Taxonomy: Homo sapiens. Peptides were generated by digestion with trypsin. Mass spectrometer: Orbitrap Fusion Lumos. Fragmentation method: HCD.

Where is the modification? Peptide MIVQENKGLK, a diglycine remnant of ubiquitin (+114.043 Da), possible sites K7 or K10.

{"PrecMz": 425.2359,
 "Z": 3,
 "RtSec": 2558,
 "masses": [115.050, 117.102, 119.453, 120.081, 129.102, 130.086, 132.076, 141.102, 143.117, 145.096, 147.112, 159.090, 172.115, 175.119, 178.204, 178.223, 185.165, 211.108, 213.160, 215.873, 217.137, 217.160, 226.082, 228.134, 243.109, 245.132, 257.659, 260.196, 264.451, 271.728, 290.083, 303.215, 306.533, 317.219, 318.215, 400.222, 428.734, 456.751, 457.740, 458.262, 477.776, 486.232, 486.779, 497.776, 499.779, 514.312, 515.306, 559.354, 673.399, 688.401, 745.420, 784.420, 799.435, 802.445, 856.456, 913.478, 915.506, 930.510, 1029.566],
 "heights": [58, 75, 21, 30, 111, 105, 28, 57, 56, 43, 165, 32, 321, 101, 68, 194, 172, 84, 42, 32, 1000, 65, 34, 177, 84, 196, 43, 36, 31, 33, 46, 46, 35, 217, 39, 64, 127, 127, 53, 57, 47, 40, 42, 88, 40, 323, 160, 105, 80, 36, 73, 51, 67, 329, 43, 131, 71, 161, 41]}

It is K7, and not K10, that fits y1 at 147.112, y2 at 260.196 and y3 at 317.219. MIVQENK[GG]GLK, modified at K7.

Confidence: 99%
Peak labels: [(217.137, "a2"), (802.445, "y6"), (317.219, "y3"), (245.132, "b2"), (228.134, "int(VQ)"), (185.165, "int(IV-CO)"), (147.112, "y1"), (930.510, "y7"), (913.478, "y7-NH3"), (456.751, "y7-H2O++"), (129.102, "y1-H2O"), (559.354, "y4"), (130.086, "y1-NH3"), (673.399, "y5"), (784.420, "y6-H2O"), (213.160, "int(IV)"), (1029.566, "y8"), (486.232, "int(ENK[GG])"), (260.196, "y2")]